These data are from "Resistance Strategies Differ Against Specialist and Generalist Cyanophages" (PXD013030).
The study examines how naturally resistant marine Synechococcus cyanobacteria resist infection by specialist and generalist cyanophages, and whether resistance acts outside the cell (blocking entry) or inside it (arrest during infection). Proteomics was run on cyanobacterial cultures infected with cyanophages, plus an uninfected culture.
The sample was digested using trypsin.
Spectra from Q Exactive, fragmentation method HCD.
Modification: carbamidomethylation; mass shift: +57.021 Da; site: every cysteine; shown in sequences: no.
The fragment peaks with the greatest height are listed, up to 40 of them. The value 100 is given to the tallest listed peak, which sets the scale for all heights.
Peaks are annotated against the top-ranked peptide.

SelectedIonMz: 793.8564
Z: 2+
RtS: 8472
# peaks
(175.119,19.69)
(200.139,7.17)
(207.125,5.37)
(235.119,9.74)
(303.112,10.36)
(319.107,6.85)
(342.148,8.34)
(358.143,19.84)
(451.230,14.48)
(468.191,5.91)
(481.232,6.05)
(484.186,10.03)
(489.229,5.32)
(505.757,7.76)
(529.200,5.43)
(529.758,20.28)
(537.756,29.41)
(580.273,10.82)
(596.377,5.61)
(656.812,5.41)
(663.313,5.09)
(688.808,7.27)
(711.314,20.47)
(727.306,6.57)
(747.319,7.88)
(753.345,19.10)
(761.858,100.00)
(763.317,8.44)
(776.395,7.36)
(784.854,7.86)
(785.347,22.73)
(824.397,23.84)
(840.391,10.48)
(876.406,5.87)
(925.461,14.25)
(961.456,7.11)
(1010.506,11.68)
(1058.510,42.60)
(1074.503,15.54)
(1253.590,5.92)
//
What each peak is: 175.119 y1 +R, 451.230 y3 +FE, 580.273 y4 +E, 711.314 y5 +M, 824.397 y6 +L, 961.456 y7 +H, 481.232 y7^2, 1058.510 y8 +P, 529.758 y8^2, 688.808 y11^2 +M(+15.99)GN, 358.143 b3 +(-17.03)-QVM(+15.99), 763.317 b7, 876.406 b8 +L, 656.812 y11-64^2, 761.858 prec-64^2, 784.854 prec-18^2, 785.347 prec-17^2, 207.125 internal PH-28, 235.119 internal PH, 319.107 internal M(+15.99)GN
Call: (-17.03)-QVM(+15.99)GNPHLMEFER
Confidence in the match: almost certain
Runners-up: -
Formula: C68H103N19O21S2
Monoisotopic mass: 1585.7017 Da
Matched intensity: 65%
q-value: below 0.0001
Observed mass: 1585.698 Da
Order taken from the database: Q1-V2, G4-N5, F11-E12